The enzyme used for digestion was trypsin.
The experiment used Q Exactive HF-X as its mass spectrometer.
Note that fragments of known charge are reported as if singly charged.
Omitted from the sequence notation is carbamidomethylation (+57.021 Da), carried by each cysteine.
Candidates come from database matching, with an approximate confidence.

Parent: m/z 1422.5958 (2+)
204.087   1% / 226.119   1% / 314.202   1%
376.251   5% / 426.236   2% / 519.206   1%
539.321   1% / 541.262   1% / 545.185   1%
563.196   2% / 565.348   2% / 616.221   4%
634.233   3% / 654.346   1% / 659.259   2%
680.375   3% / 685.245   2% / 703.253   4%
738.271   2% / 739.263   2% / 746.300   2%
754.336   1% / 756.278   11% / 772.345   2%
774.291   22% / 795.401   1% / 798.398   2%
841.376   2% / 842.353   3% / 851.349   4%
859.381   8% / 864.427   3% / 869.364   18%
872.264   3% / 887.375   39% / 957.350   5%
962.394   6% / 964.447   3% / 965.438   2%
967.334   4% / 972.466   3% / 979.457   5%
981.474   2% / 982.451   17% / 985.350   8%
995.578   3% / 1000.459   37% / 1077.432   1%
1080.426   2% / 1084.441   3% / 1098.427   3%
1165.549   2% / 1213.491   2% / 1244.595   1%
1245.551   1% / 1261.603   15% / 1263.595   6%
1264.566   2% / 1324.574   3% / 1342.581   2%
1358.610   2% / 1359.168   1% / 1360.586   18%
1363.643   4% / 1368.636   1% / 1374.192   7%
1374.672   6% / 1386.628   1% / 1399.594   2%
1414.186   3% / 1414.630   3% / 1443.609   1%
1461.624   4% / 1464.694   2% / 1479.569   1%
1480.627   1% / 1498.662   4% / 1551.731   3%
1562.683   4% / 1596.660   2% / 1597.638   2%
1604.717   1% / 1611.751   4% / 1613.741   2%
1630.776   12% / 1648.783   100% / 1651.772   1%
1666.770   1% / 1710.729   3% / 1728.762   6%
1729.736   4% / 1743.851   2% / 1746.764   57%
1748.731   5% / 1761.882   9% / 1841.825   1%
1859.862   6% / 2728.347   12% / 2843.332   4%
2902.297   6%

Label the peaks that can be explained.
545.185: b6-H2O; 563.196: b6; 565.348: y5; 616.221: b7-H2O; 634.233: b7; 680.375: y6; 703.253: b8-H3PO4; 774.291: b9-H3PO4; 795.401: y7; 864.427: y8-H3PO4; 872.264: b9; 887.375: b10-H3PO4; 957.350: a10; 962.394: y8; 967.334: b10-H2O; 979.457: y9-H3PO4; 985.350: b10; 1000.459: b11-H3PO4; 1077.432: y9; 1080.426: b11-H2O; 1098.427: b11; 1165.549: y11-H3PO4; 1342.581: y12-H2O; 1360.586: y12; 1363.643: y13-H3PO4; 1386.628: b15-H3PO4; 1443.609: y13-H2O; 1461.624: y13; 1464.694: y14-H3PO4; 1551.731: y15-H3PO4; 1562.683: y14; 1648.783: y16-H3PO4; 1728.762: y16-H2O; 1729.736: y16-NH3; 1746.764: y16; 1761.882: y17-H3PO4; 1841.825: y17-H2O; 1859.862: y17

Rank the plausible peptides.
1. DSGSDTAS(ph)AIIPSTTPSVDS(ph)DDESVVK(+4) | secure, 98%

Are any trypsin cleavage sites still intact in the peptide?
Zero.

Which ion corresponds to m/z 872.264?
The identity of the m/z 872.264 peak is b9: the first 9 residues (DSGSDTASA), charge 1+.

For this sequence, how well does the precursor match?
The m/z should be 1422.5985 in theory, so the error is -1.9 ppm.

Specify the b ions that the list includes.
b6, b7, b9, b10 and b11.